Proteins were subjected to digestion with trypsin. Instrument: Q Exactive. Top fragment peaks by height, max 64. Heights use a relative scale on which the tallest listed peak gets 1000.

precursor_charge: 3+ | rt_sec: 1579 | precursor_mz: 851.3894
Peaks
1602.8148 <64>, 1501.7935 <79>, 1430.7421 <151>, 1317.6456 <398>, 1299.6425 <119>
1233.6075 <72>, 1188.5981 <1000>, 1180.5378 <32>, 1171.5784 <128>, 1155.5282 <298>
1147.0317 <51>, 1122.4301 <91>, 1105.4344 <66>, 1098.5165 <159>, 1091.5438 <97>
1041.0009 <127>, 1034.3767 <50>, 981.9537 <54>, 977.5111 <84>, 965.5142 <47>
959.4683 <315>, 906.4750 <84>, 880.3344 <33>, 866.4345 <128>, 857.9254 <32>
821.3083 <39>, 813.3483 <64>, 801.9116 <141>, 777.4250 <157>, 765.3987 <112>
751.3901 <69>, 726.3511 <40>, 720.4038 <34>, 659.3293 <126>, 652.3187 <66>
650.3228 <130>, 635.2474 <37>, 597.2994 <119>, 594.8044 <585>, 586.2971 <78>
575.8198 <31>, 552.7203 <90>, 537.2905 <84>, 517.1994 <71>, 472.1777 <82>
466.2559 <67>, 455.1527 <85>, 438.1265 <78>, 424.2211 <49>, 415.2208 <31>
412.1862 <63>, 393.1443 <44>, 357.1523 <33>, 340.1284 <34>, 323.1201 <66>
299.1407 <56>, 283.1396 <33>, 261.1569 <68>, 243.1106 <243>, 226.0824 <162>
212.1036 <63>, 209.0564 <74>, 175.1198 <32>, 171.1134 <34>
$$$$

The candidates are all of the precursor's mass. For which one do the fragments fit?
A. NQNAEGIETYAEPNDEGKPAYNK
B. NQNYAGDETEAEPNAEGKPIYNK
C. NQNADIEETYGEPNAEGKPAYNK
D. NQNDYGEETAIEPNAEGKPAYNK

NQNDYGEETAIEPNAEGKPAYNK, labeled D.

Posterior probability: 99%
Fragment assignments:
212.1036	internal-PN
226.0824	b2-NH3
243.1106	b2
261.1569	y2
283.1396	internal-PNA
340.1284	b3-NH3
357.1523	b3
393.1443	internal-NDY
412.1862	internal-EPNA
415.2208	internal-ETAI
424.2211	y3
455.1527	b4-NH3
472.1777	b4
586.2971	y11-NH3 2+
594.8044	y11 2+
597.2994	internal-PNAEGK
635.2474	b5
650.3228	y12-H2O 2+
659.3293	y12 2+
720.4038	y6
751.3901	y14 2+
777.4250	y7
801.9116	y15 2+
821.3083	b7
857.9254	y16-NH3 2+
866.4345	y16 2+
906.4750	y8
959.4683	y18 2+
977.5111	y9
1034.3767	b9-NH3
1041.0009	y19 2+
1091.5438	y10
1098.5165	y20 2+
1122.4301	b10
1147.0317	y21-NH3 2+
1155.5282	y21 2+
1171.5784	y11-NH3
1188.5981	y11
1299.6425	y12-H2O
1317.6456	y12
1430.7421	y13
1501.7935	y14
1602.8148	y15